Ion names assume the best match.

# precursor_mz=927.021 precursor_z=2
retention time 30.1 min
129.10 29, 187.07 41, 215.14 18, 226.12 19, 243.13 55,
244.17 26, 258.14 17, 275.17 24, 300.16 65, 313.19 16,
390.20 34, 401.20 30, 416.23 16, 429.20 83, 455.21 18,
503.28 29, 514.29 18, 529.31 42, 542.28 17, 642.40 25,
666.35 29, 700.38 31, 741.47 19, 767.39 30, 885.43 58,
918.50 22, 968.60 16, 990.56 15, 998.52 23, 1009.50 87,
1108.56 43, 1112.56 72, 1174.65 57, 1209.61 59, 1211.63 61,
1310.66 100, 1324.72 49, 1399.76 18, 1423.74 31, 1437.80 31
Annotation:
- y2 +PK, 244.17
- y5 +SPT, 529.31
- y9, 885.43
- y10 +L, 998.52
- y11 +N, 1112.56
- y12 +V, 1211.63
- y14 +LL, 1437.80
- b4, 416.23
- b6 +LL, 642.40
- b7 +V, 741.47
- b9 +NL, 968.60
- b13, 1324.72
- y1-H2O, 129.10
- precursor-NH3++, 918.50
- internal LGS, 258.14
Call: MKGVLLVNLGSPDSPTPK
Est. probability: 0.90
Calculated monoisotopic mass: 1852.0128 Da
Matched intensity: 34%
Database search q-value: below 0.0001

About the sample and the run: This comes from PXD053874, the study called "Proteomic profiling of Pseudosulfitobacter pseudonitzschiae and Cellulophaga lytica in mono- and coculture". Organisms in this study: Cellulophaga lytica and Pseudosulfitobacter pseudonitzschiae. The sample: material: cells from agar colonies; medium: RMAR agar (1.2% agar). Proteins were proteolysed with trypsin. The mass spectrometer used was Orbitrap Exploris 480, with HCD as the fragmentation method.